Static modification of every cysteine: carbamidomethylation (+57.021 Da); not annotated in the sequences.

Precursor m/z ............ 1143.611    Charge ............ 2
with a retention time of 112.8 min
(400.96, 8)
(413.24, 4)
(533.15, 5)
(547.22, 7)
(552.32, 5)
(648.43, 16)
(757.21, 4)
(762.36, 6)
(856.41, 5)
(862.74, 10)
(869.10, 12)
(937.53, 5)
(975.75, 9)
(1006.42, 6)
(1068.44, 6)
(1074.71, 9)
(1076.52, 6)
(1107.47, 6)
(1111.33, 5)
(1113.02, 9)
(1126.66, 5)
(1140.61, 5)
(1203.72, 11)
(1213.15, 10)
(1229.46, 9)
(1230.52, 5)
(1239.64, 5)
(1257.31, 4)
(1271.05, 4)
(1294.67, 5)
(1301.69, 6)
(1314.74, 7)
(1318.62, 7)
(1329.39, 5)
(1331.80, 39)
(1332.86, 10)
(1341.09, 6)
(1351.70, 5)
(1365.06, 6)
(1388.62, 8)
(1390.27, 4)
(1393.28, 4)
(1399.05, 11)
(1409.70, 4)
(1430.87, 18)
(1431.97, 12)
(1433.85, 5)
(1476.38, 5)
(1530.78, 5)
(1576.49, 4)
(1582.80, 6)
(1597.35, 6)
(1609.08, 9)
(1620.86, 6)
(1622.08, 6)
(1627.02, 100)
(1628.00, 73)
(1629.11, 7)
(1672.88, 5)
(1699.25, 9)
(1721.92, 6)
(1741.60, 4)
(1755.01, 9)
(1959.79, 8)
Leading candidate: [Formyl]-TECIKPVVQEVLTITPFQR, very likely
Modifications: formylation on the N-terminus
Monoisotopic mass: 2285.2090 Da
Explained intensity: 59%
Bonds covered: 10 of 18
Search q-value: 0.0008
Precursor neutral mass: 2285.207 Da
Order not fixed by the main ion series: T1-I4, P6-V7, T13-I14, P16-R19
Ion assignments:
(400.96, 8) [?]
(413.24, 4) [?]
(533.15, 5) [?]
(547.22, 7) [y4]
(552.32, 5) [?]
(648.43, 16) [y5]
(757.21, 4) [?]
(762.36, 6) [?]
(856.41, 5) [b7]
(862.74, 10) [y7]
(869.10, 12) [y15-H2O^2]
(937.53, 5) [b8-H2O]
(975.75, 9) [y8]
(1006.42, 6) [?]
(1068.44, 6) [?]
(1074.71, 9) [y9]
(1076.52, 6) [?]
(1107.47, 6) [?]
(1111.33, 5) [?]
(1113.02, 9) [?]
(1126.66, 5) [?]
(1140.61, 5) [?]
(1203.72, 11) [y10]
(1213.15, 10) [?]
(1229.46, 9) [?]
(1230.52, 5) [?]
(1239.64, 5) [?]
(1257.31, 4) [?]
(1271.05, 4) [?]
(1294.67, 5) [b11-NH3]
(1301.69, 6) [?]
(1314.74, 7) [y11-NH3]
(1318.62, 7) [?]
(1329.39, 5) [?]
(1331.80, 39) [y11]
(1332.86, 10) [y11 iso1]
(1341.09, 6) [?]
(1351.70, 5) [?]
(1365.06, 6) [?]
(1388.62, 8) [?]
(1390.27, 4) [?]
(1393.28, 4) [?]
(1399.05, 11) [?]
(1409.70, 4) [?]
(1430.87, 18) [y12]
(1431.97, 12) [y12 iso1]
(1433.85, 5) [?]
(1476.38, 5) [?]
(1530.78, 5) [?]
(1576.49, 4) [?]
(1582.80, 6) [?]
(1597.35, 6) [?]
(1609.08, 9) [?]
(1620.86, 6) [b14-H2O]
(1622.08, 6) [?]
(1627.02, 100) [y14]
(1628.00, 73) [y14 iso1]
(1629.11, 7) [?]
(1672.88, 5) [?]
(1699.25, 9) [?]
(1721.92, 6) [b15-H2O]
(1741.60, 4) [?]
(1755.01, 9) [y15]
(1959.79, 8) [?]

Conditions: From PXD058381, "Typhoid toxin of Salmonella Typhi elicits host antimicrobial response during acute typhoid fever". The analysed material came from Homo sapiens. Sample conditions: material: blood plasma, immunodepleted of 14 abundant proteins. Proteins were cut into peptides with trypsin. The mass spectrometer used was LTQ Orbitrap Elite, with CID as the fragmentation method. Low-resolution MS/MS; allow 0.5 m/z on fragment masses.